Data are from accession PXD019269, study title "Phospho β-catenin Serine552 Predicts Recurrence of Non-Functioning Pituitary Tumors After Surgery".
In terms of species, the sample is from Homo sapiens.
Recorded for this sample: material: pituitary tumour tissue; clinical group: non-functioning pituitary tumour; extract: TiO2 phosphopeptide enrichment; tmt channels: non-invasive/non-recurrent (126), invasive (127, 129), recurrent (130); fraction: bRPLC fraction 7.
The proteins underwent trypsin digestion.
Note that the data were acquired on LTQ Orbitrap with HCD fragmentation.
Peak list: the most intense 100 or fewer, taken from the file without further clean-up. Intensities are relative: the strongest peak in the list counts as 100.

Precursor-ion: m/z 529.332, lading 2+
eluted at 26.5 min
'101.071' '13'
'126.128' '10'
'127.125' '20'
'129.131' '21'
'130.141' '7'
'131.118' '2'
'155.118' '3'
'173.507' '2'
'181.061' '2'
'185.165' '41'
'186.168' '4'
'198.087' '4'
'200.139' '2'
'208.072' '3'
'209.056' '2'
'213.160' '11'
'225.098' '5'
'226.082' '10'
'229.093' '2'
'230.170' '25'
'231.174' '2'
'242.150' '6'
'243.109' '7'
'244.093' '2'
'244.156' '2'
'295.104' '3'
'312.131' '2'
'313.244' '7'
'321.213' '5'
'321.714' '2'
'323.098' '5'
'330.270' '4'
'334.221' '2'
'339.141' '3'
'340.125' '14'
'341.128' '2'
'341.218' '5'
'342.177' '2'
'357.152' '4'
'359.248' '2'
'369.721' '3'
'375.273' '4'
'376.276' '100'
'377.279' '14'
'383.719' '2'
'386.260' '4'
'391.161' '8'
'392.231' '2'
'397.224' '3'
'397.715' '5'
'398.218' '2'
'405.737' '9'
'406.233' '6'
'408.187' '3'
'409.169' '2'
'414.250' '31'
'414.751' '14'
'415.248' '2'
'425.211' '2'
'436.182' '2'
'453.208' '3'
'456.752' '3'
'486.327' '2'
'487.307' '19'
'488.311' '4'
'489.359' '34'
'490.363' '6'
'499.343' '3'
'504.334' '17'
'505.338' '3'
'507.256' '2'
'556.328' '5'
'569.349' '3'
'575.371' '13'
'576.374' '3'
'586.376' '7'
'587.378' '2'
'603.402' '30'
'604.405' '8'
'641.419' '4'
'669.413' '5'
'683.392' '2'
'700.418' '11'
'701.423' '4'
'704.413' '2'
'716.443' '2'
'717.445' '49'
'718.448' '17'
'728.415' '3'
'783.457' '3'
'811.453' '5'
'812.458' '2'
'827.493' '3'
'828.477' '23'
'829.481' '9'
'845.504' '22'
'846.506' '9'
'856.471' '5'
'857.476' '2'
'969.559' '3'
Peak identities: [(376.276, "y1+ +K(tmt)"), (489.359, "y2+ +L"), (603.402, "y3+ +N"), (717.445, "y4+ +N"), (845.504, "y5+ +Q"), (213.160, "b2+ +VI"), (341.218, "b3+ +Q"), (359.248, "y1-NH3+"), (586.376, "y3-NH3+"), (700.418, "y4-NH3+"), (828.477, "y5-NH3+"), (185.165, "a2+"), (229.093, "internal-NN"), (242.150, "internal-IQ"), (243.109, "internal-QN"), (342.177, "internal-NNL"), (357.152, "internal-QNN"), (101.071, "immonium Q"), (230.170, "whole tag"), (126.128, "reporter ion"), (127.125, "reporter ion"), (129.131, "reporter ion"), (130.141, "reporter ion"), (186.168, "a2+ iso1"), (231.174, "whole tag iso1"), (377.279, "y1+ iso1"), (490.363, "y2+ iso1"), (587.378, "y3-NH3+ iso1"), (604.405, "y3+ iso1"), (701.423, "y4-NH3+ iso1"), (718.448, "y4+ iso1"), (829.481, "y5-NH3+ iso1"), (846.506, "y5+ iso1")]
Candidates:
1) VIQNNLK(tmt), 0.99
Chemical formula: C44[13C]4H85N12[15N]O13
Matched intensity: 63%
Protein match: Nidogen-2 (NID2, Q14112)
Location: 1310-1316
Species: Homo sapiens
Measured neutral mass: 1056.649 Da